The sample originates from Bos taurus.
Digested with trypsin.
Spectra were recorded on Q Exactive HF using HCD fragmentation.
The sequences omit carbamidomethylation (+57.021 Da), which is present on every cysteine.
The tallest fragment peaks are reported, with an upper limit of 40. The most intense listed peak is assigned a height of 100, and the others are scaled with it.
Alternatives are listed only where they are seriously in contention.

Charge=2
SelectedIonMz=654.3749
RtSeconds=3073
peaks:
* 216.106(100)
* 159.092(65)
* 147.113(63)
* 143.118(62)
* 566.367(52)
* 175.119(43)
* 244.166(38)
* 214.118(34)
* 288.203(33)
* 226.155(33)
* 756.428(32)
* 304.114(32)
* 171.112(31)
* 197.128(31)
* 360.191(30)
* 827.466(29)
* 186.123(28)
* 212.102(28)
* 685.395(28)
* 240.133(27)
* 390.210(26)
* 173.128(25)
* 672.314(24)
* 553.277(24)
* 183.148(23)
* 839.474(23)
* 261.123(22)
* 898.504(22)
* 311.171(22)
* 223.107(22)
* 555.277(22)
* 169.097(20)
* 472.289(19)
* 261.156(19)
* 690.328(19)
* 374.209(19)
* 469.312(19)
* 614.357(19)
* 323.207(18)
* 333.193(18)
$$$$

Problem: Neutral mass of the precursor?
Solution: From (m/z − 1.00728) × 2 we get 1306.735 Da.

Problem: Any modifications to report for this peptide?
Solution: No.

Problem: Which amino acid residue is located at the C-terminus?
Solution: It is arginine (R).

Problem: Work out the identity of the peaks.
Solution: {"y1 +R": 175.119, "y4 +PLS": 472.289, "y6 +AA": 614.357, "y7 +A": 685.395, "y8 +A": 756.428, "y9 +A": 827.466, "y10 +A": 898.504, "b2 +GL": 171.112, "a2": 143.118, "int(AAA)": 214.118, "int(PAA)": 240.133, "int(PAAA)": 311.171}

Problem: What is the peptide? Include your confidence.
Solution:
1) GLPAAAAAAAAPLSR - 99%

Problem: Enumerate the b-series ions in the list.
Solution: b2.